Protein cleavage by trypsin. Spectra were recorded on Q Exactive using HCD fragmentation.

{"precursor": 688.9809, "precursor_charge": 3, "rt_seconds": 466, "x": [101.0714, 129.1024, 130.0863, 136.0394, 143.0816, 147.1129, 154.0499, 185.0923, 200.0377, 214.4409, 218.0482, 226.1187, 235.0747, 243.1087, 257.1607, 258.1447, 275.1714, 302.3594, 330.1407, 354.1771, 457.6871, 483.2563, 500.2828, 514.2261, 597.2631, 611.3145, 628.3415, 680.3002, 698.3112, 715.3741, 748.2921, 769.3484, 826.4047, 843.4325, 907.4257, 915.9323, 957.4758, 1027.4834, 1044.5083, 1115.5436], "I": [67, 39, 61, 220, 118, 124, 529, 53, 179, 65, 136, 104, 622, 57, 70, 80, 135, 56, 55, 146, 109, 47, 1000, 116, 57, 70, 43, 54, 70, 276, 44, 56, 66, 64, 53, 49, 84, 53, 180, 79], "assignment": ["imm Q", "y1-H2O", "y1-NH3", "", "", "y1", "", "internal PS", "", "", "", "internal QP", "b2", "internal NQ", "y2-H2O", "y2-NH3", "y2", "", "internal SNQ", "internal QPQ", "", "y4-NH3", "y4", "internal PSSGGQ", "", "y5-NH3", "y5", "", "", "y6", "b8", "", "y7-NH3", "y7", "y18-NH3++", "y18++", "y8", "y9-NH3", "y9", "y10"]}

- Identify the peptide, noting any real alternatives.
  * SM[+15.9949]PSSGGQTTASNQSQPQQK | 99%

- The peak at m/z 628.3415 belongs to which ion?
  m/z 628.3415 is labelled y5, which refers to the last 5 residues (QPQQK), charge 1+.

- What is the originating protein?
  Lipoprotein (O6C86_10905, A0AAP3MDQ5), residues 42 to 61 (not unique: other genes encoding it, 1).

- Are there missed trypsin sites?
  Missed sites: 0.

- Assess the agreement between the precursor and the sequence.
  The m/z calculates to 688.9799, so the error is +1.5 ppm.